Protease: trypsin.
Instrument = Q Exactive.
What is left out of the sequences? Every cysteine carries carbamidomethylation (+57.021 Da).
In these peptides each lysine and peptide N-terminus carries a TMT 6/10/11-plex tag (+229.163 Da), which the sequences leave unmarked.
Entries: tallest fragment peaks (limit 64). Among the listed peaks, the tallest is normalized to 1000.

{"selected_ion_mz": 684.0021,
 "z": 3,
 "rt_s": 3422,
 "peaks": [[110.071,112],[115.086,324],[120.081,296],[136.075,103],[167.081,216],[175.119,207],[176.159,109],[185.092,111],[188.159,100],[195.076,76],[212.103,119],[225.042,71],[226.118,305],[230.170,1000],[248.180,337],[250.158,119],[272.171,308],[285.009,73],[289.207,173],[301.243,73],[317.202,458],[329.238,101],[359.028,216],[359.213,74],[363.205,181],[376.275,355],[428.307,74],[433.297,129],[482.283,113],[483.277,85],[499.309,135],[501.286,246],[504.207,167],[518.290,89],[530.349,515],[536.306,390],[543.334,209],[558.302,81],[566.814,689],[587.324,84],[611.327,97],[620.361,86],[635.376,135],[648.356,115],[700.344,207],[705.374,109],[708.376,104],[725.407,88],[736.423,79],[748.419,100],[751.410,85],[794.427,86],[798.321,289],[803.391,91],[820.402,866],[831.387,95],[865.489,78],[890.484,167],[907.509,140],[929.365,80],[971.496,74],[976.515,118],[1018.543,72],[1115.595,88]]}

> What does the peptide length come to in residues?
Peptide length = 16 residues.

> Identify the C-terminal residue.
The residue is arginine (R).

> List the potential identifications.
SPSFGDPQLS(ph)PEARPR [99%]

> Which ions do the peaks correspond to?
| m/z | ion |
|---|---|
| 175.12 | y_1 |
| 272.17 | y_2 |
| 499.31 | y_4 |
| 250.16 | y_4²⁺ |
| 725.41 | y_6 |
| 363.21 | y_6²⁺ |
| 317.20 | b_1 |
| 501.29 | b_3 |
| 648.36 | b_4 |
| 705.37 | b_5 |
| 820.40 | b_6 |
| 482.28 | y_4-NH3 |
| 611.33 | y_5-NH3 |
| 708.38 | y_6-NH3 |
| 794.43 | y_7-H3PO4 |
| 907.51 | y_8-H3PO4 |
| 518.29 | y_9-H3PO4²⁺ |
| 566.81 | y_10-H3PO4²⁺ |
| 483.28 | b_3-H2O |
| 289.21 | a_1 |
| 620.36 | a_4 |
| 504.21 | PSFGD internal |
| 120.08 | F immonium |
| 230.17 | tag ion |

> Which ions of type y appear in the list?
y1, y2, y4 and y6.

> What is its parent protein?
Isoform 2 of Supervillin (SVIL, O95425-2), residues 261 to 276.

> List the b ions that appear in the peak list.
b1, b3, b4, b5 and b6.